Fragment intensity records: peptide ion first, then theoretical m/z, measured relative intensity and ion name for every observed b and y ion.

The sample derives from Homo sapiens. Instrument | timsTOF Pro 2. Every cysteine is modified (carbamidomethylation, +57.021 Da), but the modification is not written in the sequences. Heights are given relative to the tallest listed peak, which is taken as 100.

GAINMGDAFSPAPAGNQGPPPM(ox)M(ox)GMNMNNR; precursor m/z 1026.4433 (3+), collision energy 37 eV
	242.15 : 100 = b3
	403.20 : 85 = y3
	534.25 : 59 = y4
	565.71 : 89 = y9^2
	648.29 : 74 = y5
	659.28 : 50 = b7
	739.80 : 81 = y13^2
	877.39 : 61 = b9
	973.41 : 77 = y18^2
	1057.46 : 70 = y20^2
	1100.97 : 60 = y21^2
	1324.53 : 57 = y11

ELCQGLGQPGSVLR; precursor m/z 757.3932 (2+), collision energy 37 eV
	288.20 : 64 = y2
	387.27 : 62 = y3
	403.16 : 59 = b3
	474.30 : 39 = y4
	531.22 : 42 = b4
	531.32 : 44 = y5
	588.24 : 64 = b5
	628.38 : 100 = y6
	701.33 : 44 = b6
	756.44 : 31 = y7
	758.35 : 28 = b7
	813.46 : 37 = y8
	886.41 : 46 = b8
	926.54 : 63 = y9
	983.46 : 30 = b9
	983.56 : 48 = y10
	1040.48 : 38 = b10
	1111.62 : 37 = y11
	1271.65 : 15 = y12
	1339.67 : 32 = b13

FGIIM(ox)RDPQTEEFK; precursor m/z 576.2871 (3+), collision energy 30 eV
	205.10 : 21 = b2
	294.18 : 28 = y2
	318.18 : 35 = b3
	327.16 : 43 = y5^2
	423.22 : 25 = y3
	431.27 : 21 = b4
	439.72 : 19 = y7^2
	497.23 : 20 = y8^2
	537.77 : 27 = b9^2
	552.27 : 16 = y4
	575.28 : 20 = y9^2
	648.80 : 50 = y10^2
	652.82 : 28 = b11^2
	653.31 : 20 = y5
	705.34 : 100 = y11^2
	717.34 : 17 = b12^2
	734.40 : 17 = b6
	761.88 : 29 = y12^2
	781.37 : 14 = y6
	790.39 : 26 = y13^2
	790.87 : 7 = b13^2
	849.43 : 15 = b7
	878.43 : 24 = y7
	946.48 : 15 = b8
	993.45 : 10 = y8
	1149.55 : 18 = y9

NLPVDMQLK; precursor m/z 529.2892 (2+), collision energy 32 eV
	388.26 : 27 = y3
	424.26 : 18 = b4
	519.30 : 39 = y4
	634.32 : 26 = y5
	733.39 : 11 = y6
	830.44 : 100 = y7
	943.53 : 11 = y8

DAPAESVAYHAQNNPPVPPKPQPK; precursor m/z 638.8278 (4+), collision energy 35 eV
	244.17 : 66 = y2
	284.12 : 56 = b3
	355.16 : 40 = b4
	396.24 : 61 = y7^2
	469.28 : 62 = y4
	494.30 : 50 = y9^2
	542.83 : 42 = y10^2
	597.37 : 32 = y5
	620.78 : 38 = b12^2
	677.80 : 43 = b13^2
	694.42 : 55 = y6
	756.42 : 39 = y14^2
	791.48 : 100 = y7
	890.55 : 27 = y8
	987.60 : 27 = y9
	1084.65 : 7 = y10